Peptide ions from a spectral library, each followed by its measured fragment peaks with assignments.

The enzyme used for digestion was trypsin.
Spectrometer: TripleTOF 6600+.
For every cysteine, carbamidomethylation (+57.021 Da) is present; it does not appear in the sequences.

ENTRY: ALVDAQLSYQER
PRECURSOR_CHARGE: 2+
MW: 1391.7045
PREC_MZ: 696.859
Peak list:
1109.529 : 100 (y9) / 682.319 : 88 (y5) / 1208.598 : 50 (y10) / 795.402 : 44 (y6) / 994.489 : 39 (y8) / 796.393 : 28
923.449 : 28 (y7) / 595.290 : 28 (y4) / 924.466 : 22 / 1110.516 : 22 / 129.099 : 17 / 185.127 : 17 (b2)
215.107 : 17 / 470.260 : 17 (b5) / 527.258 : 17 / 615.283 : 17 / 711.409 : 17 (b7) / 1018.538 : 17
186.126 : 11 / 304.161 : 11 (y2) / 330.152 : 11 / 343.195 : 11 / 371.197 : 11 / 375.180 : 11
399.234 : 11 / 428.216 : 11 (internal DAQL) / 429.200 : 11 / 442.224 : 11 / 499.253 : 11 / 500.233 : 11
545.333 : 11 / 729.317 : 11 / 901.927 : 11 / 945.953 : 11 / 958.483 : 11 / 1013.572 : 11
1091.549 : 11 / 1177.632 : 11 / 985.434 : 6 / 985.502 : 6
Reliability: 0.99